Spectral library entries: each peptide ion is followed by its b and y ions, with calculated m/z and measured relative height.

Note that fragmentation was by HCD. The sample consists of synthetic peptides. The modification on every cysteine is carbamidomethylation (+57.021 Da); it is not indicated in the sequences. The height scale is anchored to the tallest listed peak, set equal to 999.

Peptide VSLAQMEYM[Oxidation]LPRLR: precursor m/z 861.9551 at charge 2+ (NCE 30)
175.12 999 y1
187.11 144 b2
300.19 215 b3
371.23 189 b4
482.77 160 y7^2
499.29 224 b5
541.36 359 y4
630.33 254 b6
712.36 154 y11^2
759.37 227 b7
768.90 143 y12^2

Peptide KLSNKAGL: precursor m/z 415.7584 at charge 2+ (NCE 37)
132.10 688 y1
189.12 733 y2
388.26 999 y4
443.26 484 b4
502.30 158 y5
589.33 821 y6
702.41 454 y7

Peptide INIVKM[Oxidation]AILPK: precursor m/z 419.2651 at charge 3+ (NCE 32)
147.11 158 y1
179.13 2 y3^2
228.13 423 b2
244.17 999 y2
341.22 36 b3
344.71 2 y6^2
357.25 190 y3
358.21 2 b6^2
393.73 7 b7^2
408.75 158 y7^2
440.29 13 b4
458.29 139 y8^2
470.33 30 y4
514.83 47 y9^2
541.37 74 y5
555.34 7 b10^2
568.38 6 b5
571.85 81 y10^2
688.41 112 y6
715.42 8 b6
786.45 57 b7
816.50 112 y7
899.54 29 b8
915.57 70 y8

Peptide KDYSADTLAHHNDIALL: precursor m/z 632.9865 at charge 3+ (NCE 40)
132.10 756 y1
244.13 404 b2
245.19 567 y2
283.13 18 b5^2
391.17 36 b7^2
407.19 254 b3
494.22 81 b4
551.76 32 b10^2
565.26 152 b5
620.29 109 b11^2
677.31 168 b12^2
680.29 279 b6
734.83 999 b13^2
781.34 144 b7
791.37 96 b14^2
826.89 38 b15^2
894.42 74 b8
965.46 116 b9
1102.52 214 b10
1239.58 14 b11

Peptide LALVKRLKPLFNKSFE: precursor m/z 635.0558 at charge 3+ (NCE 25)
148.06 352 y1
185.13 189 b2
295.13 170 y2
298.21 115 b3
382.16 35 y3
461.83 999 b8^2
491.26 563 y8^2
510.26 29 y4
510.36 98 b9^2
566.90 172 b10^2
624.30 53 y5
640.43 45 b11^2
753.94 200 y12^2
761.50 228 b13^2
771.37 95 y6
803.48 249 y13^2
805.02 184 b14^2
860.02 367 y14^2
878.55 109 b15^2
895.54 100 y15^2
922.66 254 b8
981.50 365 y8

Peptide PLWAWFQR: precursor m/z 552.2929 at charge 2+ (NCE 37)
175.12 133 y1
211.14 291 b2
303.18 42 y2
397.22 69 b3
447.22 3 y6^2
450.25 131 y3
468.26 59 b4
636.33 305 y4
654.34 4 b5
707.36 552 y5
893.44 999 y6
1006.53 291 y7